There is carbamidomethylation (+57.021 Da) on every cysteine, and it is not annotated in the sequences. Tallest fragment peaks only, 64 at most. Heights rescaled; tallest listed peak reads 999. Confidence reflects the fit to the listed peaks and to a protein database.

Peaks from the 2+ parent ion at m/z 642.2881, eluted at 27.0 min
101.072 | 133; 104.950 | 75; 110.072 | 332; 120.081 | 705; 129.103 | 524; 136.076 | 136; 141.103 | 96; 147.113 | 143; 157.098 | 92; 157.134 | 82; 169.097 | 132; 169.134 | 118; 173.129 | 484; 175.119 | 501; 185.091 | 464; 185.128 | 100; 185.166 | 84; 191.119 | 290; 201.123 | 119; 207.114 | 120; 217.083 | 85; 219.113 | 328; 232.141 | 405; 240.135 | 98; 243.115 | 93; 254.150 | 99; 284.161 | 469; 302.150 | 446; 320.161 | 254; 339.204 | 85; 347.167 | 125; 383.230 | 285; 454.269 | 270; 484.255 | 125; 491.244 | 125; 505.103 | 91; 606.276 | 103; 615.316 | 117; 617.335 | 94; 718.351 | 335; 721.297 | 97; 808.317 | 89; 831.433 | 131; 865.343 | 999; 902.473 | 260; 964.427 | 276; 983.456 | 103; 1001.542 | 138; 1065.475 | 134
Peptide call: FATVGSDDQGMR (very high, 99%)
Chemical formula: C52H82N16O20S
Monoisotopic mass: 1282.5612 Da
Precursor error: +0.3 ppm
Bond coverage: 8 of 11
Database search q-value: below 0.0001
Neutral mass: 1282.562 Da
Stretches of unproven order: F1-A2, Q9-M11
Fragment matches:
865.343: y8
120.081: immonium F
175.119: y1
302.150: b3-H2O
219.113: b2
191.119: a2
964.427: y9
320.161: b3
1065.475: y10
101.072: immonium Q
491.244: y4
606.276: y5
721.297: y6
808.317: y7

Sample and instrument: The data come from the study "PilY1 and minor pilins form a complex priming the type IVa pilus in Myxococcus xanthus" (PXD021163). Origin (species): Myxococcus xanthus DK 1622. Conditions of this sample: strain: DK1622 derivative. Proteins were proteolysed with trypsin. Acquisition was done on Q Exactive.